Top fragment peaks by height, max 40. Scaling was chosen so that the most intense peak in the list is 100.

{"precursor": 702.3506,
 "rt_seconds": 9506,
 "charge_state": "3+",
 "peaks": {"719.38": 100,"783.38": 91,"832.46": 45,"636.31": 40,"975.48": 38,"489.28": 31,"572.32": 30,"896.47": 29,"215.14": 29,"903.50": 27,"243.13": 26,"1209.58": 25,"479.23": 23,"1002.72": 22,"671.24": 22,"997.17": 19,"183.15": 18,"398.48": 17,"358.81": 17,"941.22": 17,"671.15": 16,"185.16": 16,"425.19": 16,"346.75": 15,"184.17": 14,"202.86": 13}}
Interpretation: IESDKSAPFYALFM(+15.99)LNSR
Confidence in the match: very likely, 90%
Chemical formula: C95H145N23O29S
Error: +0.0 ppm
Explained intensity: 71%
Bonds covered: 6 of 17
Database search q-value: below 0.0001
Protein: Peptidyl-prolyl cis-trans isomerase SurA (surA, Q8KAA2)
Residues: 374-391
Taxon: Chlorobaculum tepidum
Neutral mass: 2104.030 Da
Residues whose order the peaks leave open: I1-E2, S3-F9, Y10-A11, L15-R18
Ions assigned: 215.14 = a2, 243.13 = b2, 479.23 = internal APFY, 489.28 = y4, 572.32 = y5-64, 636.31 = y5, 719.38 = y6-64, 783.38 = y6, 832.46 = y7-64, 896.47 = y7, 903.50 = y8-64, 975.48 = b9, 1209.58 = b11

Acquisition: Sample origin: Chlorobaculum tepidum TLS. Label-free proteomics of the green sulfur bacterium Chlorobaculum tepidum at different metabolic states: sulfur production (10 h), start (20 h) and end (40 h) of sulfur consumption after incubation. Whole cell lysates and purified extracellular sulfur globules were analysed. Recorded for this sample: material: whole cell lysate; time: 40 hours post incubation. The protein sample was treated with trypsin for digestion. For these spectra the fragmentation method was HCD.